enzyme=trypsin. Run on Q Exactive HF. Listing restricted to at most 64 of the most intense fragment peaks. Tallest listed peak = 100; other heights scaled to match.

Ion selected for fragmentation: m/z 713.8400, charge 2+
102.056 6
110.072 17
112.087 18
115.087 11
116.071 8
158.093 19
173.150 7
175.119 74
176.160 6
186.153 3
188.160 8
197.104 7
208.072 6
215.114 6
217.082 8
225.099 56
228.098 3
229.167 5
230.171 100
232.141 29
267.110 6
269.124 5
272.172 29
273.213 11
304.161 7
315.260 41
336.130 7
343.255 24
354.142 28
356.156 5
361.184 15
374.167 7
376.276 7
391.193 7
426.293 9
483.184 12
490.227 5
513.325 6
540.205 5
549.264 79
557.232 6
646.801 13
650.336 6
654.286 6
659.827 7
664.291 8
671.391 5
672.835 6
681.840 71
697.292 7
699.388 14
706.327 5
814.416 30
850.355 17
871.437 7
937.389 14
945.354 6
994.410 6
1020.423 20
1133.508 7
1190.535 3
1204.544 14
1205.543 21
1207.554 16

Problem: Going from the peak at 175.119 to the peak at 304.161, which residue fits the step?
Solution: With a residue mass of 129.043, glutamate (E) matches the gap of 129.042.

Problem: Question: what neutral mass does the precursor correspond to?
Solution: Evaluating 2 × (m/z − 1.00728) gives 1425.665 Da.

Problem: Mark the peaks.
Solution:
230.171 → intact tag
549.264 → y5
175.119 → y1
681.840 → prec-CH4SO^2+
315.260 → a1
814.416 → b6-CH4SO
343.255 → b1
1020.423 → y10-CH4SO
158.093 → y1-NH3
112.087 → imm(R-NH3)
850.355 → y8
699.388 → b5-CH4SO
937.389 → y9
426.293 → b2-CH4SO
664.291 → y6
374.167 → y3-NH3
304.161 → y2
391.193 → y3
871.437 → b7-CH4SO
513.325 → b3-CH4SO
102.056 → imm(E)

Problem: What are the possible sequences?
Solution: [TMT6plex]-LM[Oxidation]SGEDGTSER
Reliability: firm
Not ruled out: none

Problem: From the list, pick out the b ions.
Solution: b1.

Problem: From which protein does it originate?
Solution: LIM and calponin homology domains-containing protein 1 (Limch1, Q3UH68), residues 395 to 405.

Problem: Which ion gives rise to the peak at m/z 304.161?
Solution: m/z 304.161 = y2; the last 2 residues (ER), charge 1+.